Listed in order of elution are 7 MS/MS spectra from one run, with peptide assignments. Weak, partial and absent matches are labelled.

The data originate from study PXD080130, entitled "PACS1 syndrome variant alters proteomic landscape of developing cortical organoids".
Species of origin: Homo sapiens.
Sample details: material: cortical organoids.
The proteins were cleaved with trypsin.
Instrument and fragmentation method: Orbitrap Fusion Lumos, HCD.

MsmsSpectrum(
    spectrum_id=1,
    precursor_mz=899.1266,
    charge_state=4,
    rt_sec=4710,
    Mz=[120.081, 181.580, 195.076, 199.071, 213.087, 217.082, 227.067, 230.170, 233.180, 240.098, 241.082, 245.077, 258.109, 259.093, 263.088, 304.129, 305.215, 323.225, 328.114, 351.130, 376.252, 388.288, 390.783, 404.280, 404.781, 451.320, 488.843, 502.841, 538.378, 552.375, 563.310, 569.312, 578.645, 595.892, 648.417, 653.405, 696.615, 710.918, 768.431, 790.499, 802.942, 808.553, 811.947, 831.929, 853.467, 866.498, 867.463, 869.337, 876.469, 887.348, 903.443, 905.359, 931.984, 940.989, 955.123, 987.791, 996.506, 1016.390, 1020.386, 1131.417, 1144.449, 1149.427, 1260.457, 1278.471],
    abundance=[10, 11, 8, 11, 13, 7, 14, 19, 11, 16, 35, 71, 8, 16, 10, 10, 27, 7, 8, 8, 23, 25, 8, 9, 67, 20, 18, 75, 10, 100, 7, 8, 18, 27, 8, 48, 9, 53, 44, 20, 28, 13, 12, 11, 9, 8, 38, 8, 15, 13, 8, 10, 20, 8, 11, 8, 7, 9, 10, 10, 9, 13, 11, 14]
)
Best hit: (tmtpro)-AK(tmtpro)PVVSDDDS(ph)EEEQEEDRSGSGS(ph)EED
Confidence in the match: tentative
Next best: (tmtpro)-AK(tmtpro)PVVSDDDS(ph)EEEQEEDRSGS(ph)GSEED, speculative; (tmtpro)-AK(tmtpro)PVVSDDDS(ph)EEEQEEDRS(ph)GSGSEED, speculative
Same sequence; the site is what is uncertain.
Peak assignments, assuming the first: {"internal-EQ-H2O": 240.098, "internal-EE-H2O": 241.082, "y2-H2O": 245.077, "internal-EQ": 258.109, "internal-EE": 259.093, "y2": 263.088, "intact tag": 305.215, "b1": 376.252, "b2²⁺": 404.781, "b4²⁺": 502.841, "b5²⁺": 552.375, "b6²⁺": 595.892, "b7²⁺": 653.405, "b8²⁺": 710.918, "b9²⁺": 768.431, "b10-H3PO4²⁺": 802.942, "b2": 808.553, "b11-H3PO4²⁺": 867.463, "y9-H3PO4": 905.359, "b12-H3PO4²⁺": 931.984, "b13-H3PO4²⁺": 996.506, "y10-H3PO4": 1020.386, "y11-H3PO4": 1149.427, "y12-H3PO4": 1278.471}

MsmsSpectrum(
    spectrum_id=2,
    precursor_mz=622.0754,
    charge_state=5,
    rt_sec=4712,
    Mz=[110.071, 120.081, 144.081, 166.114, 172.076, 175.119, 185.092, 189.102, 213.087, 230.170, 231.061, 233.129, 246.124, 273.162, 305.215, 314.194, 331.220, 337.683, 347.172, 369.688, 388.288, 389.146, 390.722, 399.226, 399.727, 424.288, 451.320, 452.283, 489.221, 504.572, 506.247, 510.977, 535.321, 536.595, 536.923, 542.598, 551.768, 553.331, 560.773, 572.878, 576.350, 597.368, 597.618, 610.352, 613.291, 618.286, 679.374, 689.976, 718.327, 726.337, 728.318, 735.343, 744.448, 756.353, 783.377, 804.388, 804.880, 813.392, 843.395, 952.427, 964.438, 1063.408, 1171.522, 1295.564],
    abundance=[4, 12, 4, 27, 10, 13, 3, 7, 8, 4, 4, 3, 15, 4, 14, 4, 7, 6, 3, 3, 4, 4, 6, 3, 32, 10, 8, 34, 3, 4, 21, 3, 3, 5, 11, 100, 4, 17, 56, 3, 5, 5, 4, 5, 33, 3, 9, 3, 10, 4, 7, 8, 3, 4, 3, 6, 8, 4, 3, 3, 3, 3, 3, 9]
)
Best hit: (tmtpro)-FTGS(ph)FDDDPDPHRDPYGEEVDRR
Confidence in the match: firm
Next best: none
Modifications: a TMTpro tag on the N-terminus and phosphorylation on S4
Calculated mass: 3105.3426 Da
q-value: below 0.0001
Order not shown by the fragments: S4-F5, P9-D10, P11-R13, P15-E18, V20-D21
Peak assignments: {"immonium H": 110.071, "immonium F": 120.081, "y2²⁺": 166.114, "y1": 175.119, "internal-DP-CO": 185.092, "internal-DP": 213.087, "internal-DD": 231.061, "y4²⁺": 273.162, "intact tag": 305.215, "y2-NH3": 314.194, "y2": 331.220, "y5²⁺": 337.683, "a1": 424.288, "b1": 452.283, "internal-DPHR": 506.247, "b2-H2O": 535.321, "y13³⁺": 542.598, "y9-H2O²⁺": 551.768, "b2": 553.331, "y9²⁺": 560.773, "b3": 610.352, "y15³⁺": 613.291, "y10²⁺": 618.286, "b4-H3PO4": 679.374, "y17³⁺": 689.976, "internal-PDPHRD": 718.327, "y18³⁺": 728.318, "y12-NH3²⁺": 756.353, "y13-H2O²⁺": 804.388, "y13-NH3²⁺": 804.880, "y13²⁺": 813.392, "y7-NH3": 843.395, "b8-H3PO4": 1171.522}

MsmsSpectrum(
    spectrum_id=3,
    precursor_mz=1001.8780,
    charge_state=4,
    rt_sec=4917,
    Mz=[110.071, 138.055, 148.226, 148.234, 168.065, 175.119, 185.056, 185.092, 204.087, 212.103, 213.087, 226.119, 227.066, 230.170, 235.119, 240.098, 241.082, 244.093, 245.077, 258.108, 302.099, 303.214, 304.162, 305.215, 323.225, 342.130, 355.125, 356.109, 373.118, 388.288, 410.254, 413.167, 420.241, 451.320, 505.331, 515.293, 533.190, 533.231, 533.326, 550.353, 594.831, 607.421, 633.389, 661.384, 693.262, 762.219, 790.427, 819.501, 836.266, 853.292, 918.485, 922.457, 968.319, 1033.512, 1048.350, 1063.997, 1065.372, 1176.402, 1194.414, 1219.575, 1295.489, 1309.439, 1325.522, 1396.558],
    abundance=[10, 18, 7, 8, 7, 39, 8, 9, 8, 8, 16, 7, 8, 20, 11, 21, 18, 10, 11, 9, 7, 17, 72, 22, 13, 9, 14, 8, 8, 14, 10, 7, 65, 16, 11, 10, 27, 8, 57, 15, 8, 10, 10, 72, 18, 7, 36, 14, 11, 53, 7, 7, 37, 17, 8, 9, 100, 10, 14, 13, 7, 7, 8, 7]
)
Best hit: (tmtpro)-DLQEQDADAGS(ph)ERGLS(ph)GEEEDDEPDC(cam)C(cam)NDER
Confidence in the match: firm
Next best: none
Modifications: a TMTpro tag on the N-terminus, phosphorylation on S11, phosphorylation on S16, carbamidomethylation on C26 and carbamidomethylation on C27
Calculated mass: 4003.4843 Da
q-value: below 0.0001
Order not shown by the fragments: A7-D8, A9-D21, N28-D29
Peak assignments: {"y1": 175.119, "internal-PD-CO": 185.092, "internal-PD": 213.087, "internal-ED-H2O": 227.066, "internal-QE-H2O": 240.098, "internal-QD": 244.093, "internal-ED": 245.077, "internal-QE": 258.108, "internal-DAD": 302.099, "y2": 304.162, "intact tag": 305.215, "internal-DEP": 342.130, "internal-PDC(cam)": 373.118, "b1": 420.241, "a2": 505.331, "y8²⁺": 533.190, "y4": 533.231, "b2": 533.326, "a3": 633.389, "b3": 661.384, "y5": 693.262, "internal-PDC(cam)C(cam)ND": 762.219, "b4": 790.427, "y6-NH3": 836.266, "y6": 853.292, "b5": 918.485, "y7": 968.319, "b6": 1033.512, "y8-NH3": 1048.350, "y8": 1065.372, "y9-H2O": 1176.402, "y9": 1194.414, "b8": 1219.575, "y10": 1309.439}

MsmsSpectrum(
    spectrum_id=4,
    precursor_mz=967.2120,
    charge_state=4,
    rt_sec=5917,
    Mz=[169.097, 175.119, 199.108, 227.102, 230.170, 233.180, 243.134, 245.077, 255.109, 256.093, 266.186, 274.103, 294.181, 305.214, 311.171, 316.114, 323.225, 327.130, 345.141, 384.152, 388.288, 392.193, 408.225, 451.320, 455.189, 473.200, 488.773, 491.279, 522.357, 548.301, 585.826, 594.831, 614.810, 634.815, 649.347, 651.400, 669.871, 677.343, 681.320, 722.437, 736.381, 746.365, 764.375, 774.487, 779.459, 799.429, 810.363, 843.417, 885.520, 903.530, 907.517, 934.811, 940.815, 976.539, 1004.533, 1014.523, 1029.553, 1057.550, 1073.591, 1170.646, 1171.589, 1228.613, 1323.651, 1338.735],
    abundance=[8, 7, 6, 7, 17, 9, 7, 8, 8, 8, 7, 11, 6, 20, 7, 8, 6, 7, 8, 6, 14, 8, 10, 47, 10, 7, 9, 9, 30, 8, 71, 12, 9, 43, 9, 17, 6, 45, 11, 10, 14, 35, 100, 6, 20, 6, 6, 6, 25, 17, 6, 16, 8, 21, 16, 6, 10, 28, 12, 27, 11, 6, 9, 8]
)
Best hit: (tmtpro)-GEGESPPVNGTDEAAGATGDAIEPAPPS(ph)QGAEAK(tmtpro)
Confidence in the match: firm
Next best: none
Modifications: a TMTpro tag on the N-terminus, phosphorylation on S28 and a TMTpro tag on K34
Calculated mass: 3864.8188 Da
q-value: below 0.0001
Order not shown by the fragments: G1-E2, P6-V8, T11-A25, P26-S28
Peak assignments: {"internal-PA": 169.097, "internal-EP-CO": 199.108, "internal-EP": 227.102, "internal-IE": 243.134, "internal-DE": 245.077, "internal-GES-H2O": 256.093, "internal-GES": 274.103, "internal-PPV": 294.181, "intact tag": 305.214, "internal-PVN": 311.171, "internal-EGE": 316.114, "internal-ATGD": 345.141, "internal-PPVN": 408.225, "y1": 451.320, "y7-H3PO4²⁺": 488.773, "b2": 491.279, "y2": 522.357, "b3": 548.301, "y9-H3PO4²⁺": 585.826, "y9²⁺": 634.815, "a4": 649.347, "y3": 651.400, "y11-H3PO4²⁺": 669.871, "b4": 677.343, "y4": 722.437, "a5": 736.381, "b5-H2O": 746.365, "b5": 764.375, "y5": 779.459, "b6-H2O": 843.417, "y6": 907.517, "y7-H3PO4": 976.539, "a8": 1029.553, "b8": 1057.550, "y8-H3PO4": 1073.591, "y9-H3PO4": 1170.646, "b9": 1171.589, "b10": 1228.613, "y11-H3PO4": 1338.735}

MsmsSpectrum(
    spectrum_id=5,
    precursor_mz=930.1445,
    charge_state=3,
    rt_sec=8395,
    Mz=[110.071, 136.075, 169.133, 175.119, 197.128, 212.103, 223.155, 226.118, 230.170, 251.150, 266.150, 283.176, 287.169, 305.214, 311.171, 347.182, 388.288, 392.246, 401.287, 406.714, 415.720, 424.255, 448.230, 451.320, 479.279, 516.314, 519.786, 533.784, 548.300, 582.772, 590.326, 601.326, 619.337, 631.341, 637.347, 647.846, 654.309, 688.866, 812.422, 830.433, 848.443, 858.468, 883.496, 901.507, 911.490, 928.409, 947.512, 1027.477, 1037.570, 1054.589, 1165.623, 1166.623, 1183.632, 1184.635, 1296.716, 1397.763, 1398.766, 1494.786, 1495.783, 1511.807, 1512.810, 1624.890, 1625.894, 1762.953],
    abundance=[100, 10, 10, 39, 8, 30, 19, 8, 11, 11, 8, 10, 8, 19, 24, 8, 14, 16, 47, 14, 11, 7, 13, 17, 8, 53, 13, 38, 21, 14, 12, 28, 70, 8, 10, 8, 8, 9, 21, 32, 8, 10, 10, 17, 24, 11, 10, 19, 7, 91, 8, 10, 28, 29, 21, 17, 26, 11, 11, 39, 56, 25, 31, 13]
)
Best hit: (tmtpro)-SSS(ph)APNVHINTIEPVNIDDLIR
Confidence in the match: firm
Next best: none
Modifications: a TMTpro tag on the N-terminus and phosphorylation on S3
Calculated mass: 2787.4129 Da
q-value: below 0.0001
Order not shown by the fragments: S3-N6, P14-V15, N16-I17
Peak assignments: {"immonium H": 110.071, "internal-PV-CO": 169.133, "y1": 175.119, "internal-PV": 197.128, "internal-PN": 212.103, "internal-HI-CO": 223.155, "internal-HI": 251.150, "intact tag": 305.214, "internal-PNV": 311.171, "b1": 392.246, "y3": 401.287, "internal-PVNI": 424.255, "internal-PNVH": 448.230, "b2": 479.279, "y4": 516.314, "b8-H3PO4²⁺": 533.784, "b3-H3PO4": 548.300, "b8²⁺": 582.772, "b9-H3PO4²⁺": 590.326, "b4-H3PO4": 619.337, "y5": 631.341, "internal-PVNIDD": 654.309, "b6-H3PO4": 830.433, "y7": 858.468, "b6": 928.409, "b7": 1027.477, "y9-NH3": 1037.570, "y9": 1054.589, "y10-H2O": 1165.623, "y10-H2O iso1": 1166.623, "y10": 1183.632, "y10 iso1": 1184.635, "y11": 1296.716, "y12": 1397.763, "y12 iso1": 1398.766, "y13-NH3": 1494.786, "y13-NH3 iso1": 1495.783, "y13": 1511.807, "y13 iso1": 1512.810, "y14": 1624.890, "y14 iso1": 1625.894}

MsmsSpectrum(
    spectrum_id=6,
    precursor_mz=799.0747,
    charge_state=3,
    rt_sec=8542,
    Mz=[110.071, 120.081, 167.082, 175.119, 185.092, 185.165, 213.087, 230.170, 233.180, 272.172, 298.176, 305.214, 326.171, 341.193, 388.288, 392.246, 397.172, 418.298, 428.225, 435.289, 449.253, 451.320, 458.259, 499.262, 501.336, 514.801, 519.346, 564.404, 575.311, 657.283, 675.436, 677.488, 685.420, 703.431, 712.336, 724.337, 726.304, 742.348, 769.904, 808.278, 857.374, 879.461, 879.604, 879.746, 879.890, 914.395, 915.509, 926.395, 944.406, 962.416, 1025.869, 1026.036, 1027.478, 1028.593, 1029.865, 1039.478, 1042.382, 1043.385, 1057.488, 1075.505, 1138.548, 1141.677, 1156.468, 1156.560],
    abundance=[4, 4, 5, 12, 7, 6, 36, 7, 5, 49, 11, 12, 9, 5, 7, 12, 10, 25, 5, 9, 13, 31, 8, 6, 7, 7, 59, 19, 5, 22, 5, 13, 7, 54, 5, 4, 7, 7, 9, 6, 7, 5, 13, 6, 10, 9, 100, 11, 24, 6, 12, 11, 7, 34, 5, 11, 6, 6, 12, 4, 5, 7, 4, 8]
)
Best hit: (tmtpro)-LTPSPDIIVLSDNEASS(ph)PR
Confidence in the match: good
Next best: none
Modifications: a TMTpro tag on the N-terminus and phosphorylation on S17
Calculated mass: 2394.2004 Da
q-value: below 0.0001
Order not shown by the fragments: P3-S4, P5-D6, V9-L10, S11-S17
Peak assignments: {"internal-PS-H2O": 167.082, "y1": 175.119, "internal-PS": 185.092, "internal-PD": 213.087, "y2": 272.172, "intact tag": 305.214, "internal-PDI": 326.171, "y3-H3PO4": 341.193, "internal-PSPD": 397.172, "b1": 418.298, "y4-H3PO4": 428.225, "y5-H3PO4": 499.262, "b2-H2O": 501.336, "b2": 519.346, "a4": 675.436, "b4-H2O": 685.420, "b4": 703.431, "y7-H3PO4": 742.348, "y8-H3PO4": 857.374, "b6": 915.509, "y9-H3PO4": 944.406, "b7": 1028.593, "y9": 1042.382, "y9 iso1": 1043.385, "y10-H3PO4": 1057.488, "b8": 1141.677, "y11-H3PO4": 1156.560}

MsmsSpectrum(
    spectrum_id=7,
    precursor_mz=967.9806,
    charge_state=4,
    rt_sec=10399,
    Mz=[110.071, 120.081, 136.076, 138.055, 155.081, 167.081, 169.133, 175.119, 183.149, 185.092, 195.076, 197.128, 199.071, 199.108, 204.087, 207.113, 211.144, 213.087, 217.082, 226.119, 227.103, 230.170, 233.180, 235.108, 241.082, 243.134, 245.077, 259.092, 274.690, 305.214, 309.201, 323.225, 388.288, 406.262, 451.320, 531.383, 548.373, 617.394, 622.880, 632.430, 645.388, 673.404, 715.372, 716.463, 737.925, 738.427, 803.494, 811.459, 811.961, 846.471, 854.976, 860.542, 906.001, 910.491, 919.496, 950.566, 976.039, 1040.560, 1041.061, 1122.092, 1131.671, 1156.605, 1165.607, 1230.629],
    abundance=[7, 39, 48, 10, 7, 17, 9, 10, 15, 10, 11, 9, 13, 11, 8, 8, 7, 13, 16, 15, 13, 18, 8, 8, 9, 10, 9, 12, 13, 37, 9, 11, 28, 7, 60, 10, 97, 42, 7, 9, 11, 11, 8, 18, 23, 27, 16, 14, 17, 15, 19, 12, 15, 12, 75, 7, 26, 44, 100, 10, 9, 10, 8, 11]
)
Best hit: (tmtpro)-TLLIDRDLTEFSELEYSEMGSSFSVS(ph)PK(tmtpro)
Confidence in the match: firm
Next best: none
Modifications: a TMTpro tag on the N-terminus, phosphorylation on S26 and a TMTpro tag on K28
Calculated mass: 3867.9027 Da
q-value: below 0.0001
Order not shown by the fragments: I4-D5, R6-D7, E18-V25
Peak assignments: {"immonium F": 120.081, "immonium Y": 136.076, "internal-SE-H2O": 199.071, "internal-FS-CO": 207.113, "internal-SE": 217.082, "internal-FS": 235.108, "internal-EL": 243.134, "y2²⁺": 274.690, "intact tag": 305.214, "y3-H3PO4²⁺": 309.201, "b1": 406.262, "y1": 451.320, "y2": 548.373, "y3-H3PO4": 617.394, "b8²⁺": 622.880, "b3": 632.430, "b9²⁺": 673.404, "y3": 715.372, "y4-H3PO4": 716.463, "b10²⁺": 737.925, "b10²⁺ iso1": 738.427, "y5-H3PO4": 803.494, "b11²⁺": 811.459, "b11²⁺ iso1": 811.961, "b12²⁺": 854.976, "b5": 860.542, "b13-H2O²⁺": 910.491, "b13²⁺": 919.496, "y6-H3PO4": 950.566, "b14²⁺": 976.039, "b15²⁺": 1040.560, "b15²⁺ iso1": 1041.061, "b16²⁺": 1122.092, "b7": 1131.671, "b17-H2O²⁺": 1156.605, "b17²⁺": 1165.607}